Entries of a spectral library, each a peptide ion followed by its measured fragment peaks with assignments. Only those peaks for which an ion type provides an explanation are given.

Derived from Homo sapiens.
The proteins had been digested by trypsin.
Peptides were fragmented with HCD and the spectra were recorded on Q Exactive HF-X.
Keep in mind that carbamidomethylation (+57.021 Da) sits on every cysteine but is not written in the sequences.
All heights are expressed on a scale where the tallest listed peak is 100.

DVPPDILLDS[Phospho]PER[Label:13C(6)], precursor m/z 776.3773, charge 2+
(213.09 4.8) internal-PD
(215.10 3.8) b2
(227.18 2.1) internal-IL
(310.14 10.0) internal-PPD
(312.15 1.3) b3
(326.17 4.8) internal-PDI
(407.24 23.4) y3
(423.23 7.4) internal-PPDI
(439.26 2.5) internal-PDIL
(476.26 5.8) y4-H3PO4
(536.31 6.6) internal-PPDIL
(556.22 1.7) y4-H2O
(571.81 6.2) y10-H3PO4²⁺
(574.23 7.6) y4
(591.28 6.6) y5-H3PO4
(620.34 100.0) y11-H3PO4²⁺
(649.39 4.2) internal-PPDILL
(660.32 4.4) y11-H2O²⁺
(667.37 1.5) internal-PDILLD
(669.33 89.1) y11²⁺
(689.26 3.6) y5
(704.37 8.3) y6-H3PO4
(802.35 7.0) y6
(817.45 7.4) y7-H3PO4
(915.43 9.6) y7
(930.54 4.1) y8-H3PO4
(1028.52 5.5) y8
(1045.57 4.1) y9-H3PO4
(1142.62 16.8) y10-H3PO4
(1239.68 7.0) y11-H3PO4
(1240.60 17.5) y10
(1337.64 4.0) y11
Certainty: very strong, 99%

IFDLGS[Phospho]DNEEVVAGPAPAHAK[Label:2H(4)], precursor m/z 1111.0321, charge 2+
(201.12 19.8) internal-DL-CO
(226.12 12.4) internal-AGP
(229.12 13.0) internal-DL
(233.16 12.0) a2
(261.16 12.4) b2
(359.23 10.5) y3
(376.19 60.7) b3
(527.32 61.2) y5
(695.42 32.1) y7
(752.44 100.0) y8
(789.40 10.8) y16-H3PO4²⁺
(823.48 96.2) y9
(874.45 21.4) y18-H3PO4²⁺
(922.55 75.3) y10
(931.96 18.8) y19-H3PO4²⁺
(973.43 19.9) b9-H3PO4
(1021.62 32.7) y11
(1062.05 58.0) precursor-H3PO4²⁺
(1102.48 19.6) b10-H3PO4
(1150.66 28.1) y12
(1201.54 15.9) b11-H3PO4
(1279.69 10.1) y13
(1300.60 11.9) b12-H3PO4
(1393.72 19.2) y14
(1634.82 35.9) y17-H3PO4
Certainty: very strong, 99%

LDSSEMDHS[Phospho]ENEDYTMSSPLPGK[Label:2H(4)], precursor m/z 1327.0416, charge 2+
(208.16 11.0) y2
(287.20 9.7) y3-H2O
(305.21 100.0) y3
(418.30 2.8) y4
(515.35 24.5) y5
(602.38 10.7) y6
(689.41 11.9) y7
(778.29 3.6) b7
(820.46 6.7) y8
(887.35 3.8) a8
(889.41 2.9) y16-H3PO4²⁺
(915.35 8.2) b8
(921.51 7.8) y9
(984.38 5.5) b9-H3PO4
(1084.57 9.9) y10
(1113.42 4.9) b10-H3PO4
(1164.00 6.3) y21-H3PO4²⁺
(1199.59 6.2) y11
(1212.99 3.9) y21²⁺
(1270.50 4.1) y22²⁺
(1278.05 35.5) precursor-H3PO4²⁺
(1318.03 6.3) precursor-H2O²⁺
(1325.43 2.8) b11
(1442.69 4.3) y13
(1454.50 4.6) b12
(1471.54 5.4) b13-H3PO4
(1569.51 8.0) b13
(1634.60 3.6) b14-H3PO4
(1640.74 5.5) y15-H3PO4
(1732.59 4.5) b14
(1738.74 2.6) y15
(1777.81 5.1) y16-H3PO4
(1815.62 2.8) b15-H2O
(1892.85 2.6) y17-H3PO4
(2120.73 4.1) b18-H2O
(2121.74 5.8) b18-H2O isotope
(2233.87 2.6) y19-NH3
(2348.87 6.8) b20
Certainty: very strong, 99%

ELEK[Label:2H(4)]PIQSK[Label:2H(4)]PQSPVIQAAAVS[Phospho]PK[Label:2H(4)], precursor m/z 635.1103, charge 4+
(215.14 28.4) a2
(225.12 20.1) b2-H2O
(226.12 28.7) internal-PQ
(242.15 26.0) internal-IQ
(243.13 15.2) b2
(244.16 37.9) y5-H3PO4²⁺
(248.19 42.0) y2
(313.15 24.8) internal-PQS
(317.21 20.5) y3-H3PO4
(339.20 11.4) internal-PIQ
(354.17 10.0) b3-H2O
(372.18 16.2) b3
(415.19 20.0) y3
(416.28 52.2) y4-H3PO4
(419.21 17.5) y8-H2O²⁺
(486.29 9.4) b4-H2O
(487.32 51.2) y5-H3PO4
(509.27 14.7) internal-PQSPV
(514.26 16.6) y4
(558.36 97.2) y6-H3PO4
(585.30 52.0) y5
(629.39 95.1) y7-H3PO4
(656.33 63.6) y6
(678.39 21.0) b12-H2O²⁺
(678.90 21.1) b12-H2O²⁺ isotope
(687.40 16.6) b12²⁺
(696.42 25.9) b6-H2O
(714.43 13.1) b6
(727.37 93.0) y7
(757.45 20.9) y8-H3PO4
(776.46 51.0) b14-H2O²⁺
(785.46 100.0) b14²⁺
(824.48 14.4) b7-H2O
(832.99 12.1) b15-H2O²⁺
(833.50 14.2) b15-NH3²⁺
(837.41 19.0) y8-H2O
(838.40 62.5) y8-NH3
(842.00 31.9) b15²⁺
(842.50 40.7) b7
(870.53 21.8) y9-H3PO4
(911.52 8.9) b8-H2O
(929.53 12.7) b8
(968.51 18.0) y9
(1061.64 10.8) b9
Certainty: very strong, 99%